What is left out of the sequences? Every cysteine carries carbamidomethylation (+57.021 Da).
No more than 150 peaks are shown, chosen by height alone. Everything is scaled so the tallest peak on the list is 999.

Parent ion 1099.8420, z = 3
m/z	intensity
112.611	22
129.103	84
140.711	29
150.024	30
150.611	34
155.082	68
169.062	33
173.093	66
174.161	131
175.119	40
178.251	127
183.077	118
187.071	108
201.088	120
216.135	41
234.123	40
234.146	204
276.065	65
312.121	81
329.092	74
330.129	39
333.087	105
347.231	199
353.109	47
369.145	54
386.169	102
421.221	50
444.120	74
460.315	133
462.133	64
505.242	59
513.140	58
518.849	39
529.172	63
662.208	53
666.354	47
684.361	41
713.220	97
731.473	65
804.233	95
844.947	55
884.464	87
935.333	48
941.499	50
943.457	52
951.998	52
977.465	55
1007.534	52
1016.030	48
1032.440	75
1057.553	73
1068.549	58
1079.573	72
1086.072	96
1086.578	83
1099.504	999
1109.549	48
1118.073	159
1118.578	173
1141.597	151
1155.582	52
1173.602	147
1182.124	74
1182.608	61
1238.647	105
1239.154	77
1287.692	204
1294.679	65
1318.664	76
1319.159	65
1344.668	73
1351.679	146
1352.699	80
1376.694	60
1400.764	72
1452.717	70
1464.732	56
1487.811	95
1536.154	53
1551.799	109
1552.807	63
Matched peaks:
m/z 129.10: y1-18
m/z 169.06: int(EG-18)
m/z 173.09: a2
m/z 183.08: b2-18
m/z 187.07: int(EG)
m/z 201.09: b2
m/z 216.14: y2-18
m/z 234.15: y2
m/z 276.07: int(CD)
m/z 312.12: b3-18
m/z 330.13: b3
m/z 333.09: int(GCD)
m/z 347.23: y3
m/z 369.15: b4-18
m/z 460.32: y4
m/z 462.13: int(EGCD)
m/z 529.17: b5-18
m/z 662.21: b6
m/z 731.47: y7
m/z 804.23: b7-18
m/z 844.95: y18(2+)
m/z 935.33: b8
m/z 952.00: y20(2+)
m/z 1007.53: y21-17(2+)
m/z 1016.03: y21(2+)
m/z 1079.57: y11
m/z 1086.07: y23-64(2+)
m/z 1086.58: y23-64(2+) iso1
m/z 1109.55: y23-17(2+)
m/z 1118.07: y23(2+)
m/z 1118.58: y23(2+) iso1
m/z 1173.60: y24-17(2+)
m/z 1182.12: y24(2+)
m/z 1238.65: y25(2+)
m/z 1239.15: y25(2+) iso1
m/z 1287.69: y15-64
m/z 1294.68: y14
m/z 1318.66: y26(2+)
m/z 1319.16: y26(2+) iso1
m/z 1351.68: y15
m/z 1487.81: y17-64
m/z 1551.80: y17
m/z 1552.81: y17 iso1
Rank 1: EAEGCDCLQGFQLTHSLGGGTGSGM(ox)GTLLISK
Confidence: 99%
Modifications: oxidation on M25 | Mass error: -2.1 ppm | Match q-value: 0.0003 | Residues the ladder does not order: E1-A2, G4-D6, G10-F11, L13-T14, S16-L17, G19-T21, G22-M25, G26-L28, S31-K32

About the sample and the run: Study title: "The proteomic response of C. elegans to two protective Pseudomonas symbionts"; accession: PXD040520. The biological source of the sample is Caenorhabditis elegans. Enzyme used for proteolysis: trypsin. Spectra were acquired by HCD fragmentation; the instrument was Orbitrap Fusion Lumos.